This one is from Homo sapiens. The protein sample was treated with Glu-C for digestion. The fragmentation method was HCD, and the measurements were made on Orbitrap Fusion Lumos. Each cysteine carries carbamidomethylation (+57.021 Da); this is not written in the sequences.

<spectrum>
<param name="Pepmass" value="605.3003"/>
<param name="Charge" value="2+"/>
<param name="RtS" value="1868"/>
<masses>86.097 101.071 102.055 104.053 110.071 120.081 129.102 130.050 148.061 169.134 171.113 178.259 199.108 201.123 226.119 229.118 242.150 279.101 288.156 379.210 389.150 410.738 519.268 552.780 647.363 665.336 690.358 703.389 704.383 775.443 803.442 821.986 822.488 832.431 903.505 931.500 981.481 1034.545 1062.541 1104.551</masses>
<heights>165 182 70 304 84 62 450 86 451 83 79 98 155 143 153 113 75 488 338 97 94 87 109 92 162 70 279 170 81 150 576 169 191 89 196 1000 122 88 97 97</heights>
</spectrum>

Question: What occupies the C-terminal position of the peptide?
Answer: It is glutamate (E).

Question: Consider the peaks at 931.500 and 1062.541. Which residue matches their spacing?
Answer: Taking the difference yields 131.041, in agreement with methionine (M), residue mass 131.040.

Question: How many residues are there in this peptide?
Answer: Peptide length = 10 residues.

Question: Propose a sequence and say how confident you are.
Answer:
1) VEARYALQME - 99%

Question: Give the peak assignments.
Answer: {"86.097": "immonium L/I", "101.071": "immonium Q", "102.055": "immonium E", "104.053": "immonium M", "130.050": "y1-H2O", "148.061": "y1", "201.123": "a2", "229.118": "b2", "242.150": "int(LQ)", "279.101": "y2", "389.150": "y3-H2O", "690.358": "b6", "775.443": "a7", "803.442": "b7", "903.505": "a8", "931.500": "b8", "981.481": "y8", "1034.545": "a9", "1062.541": "b9"}

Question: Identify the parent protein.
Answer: Keratin, type I cytoskeletal 18 (KRT18, P05783), residues 327 to 336.

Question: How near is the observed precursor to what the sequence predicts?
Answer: m/z (calc) = 605.3003; error = +0.1 ppm.

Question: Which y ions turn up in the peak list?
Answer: y1, y2 and y8.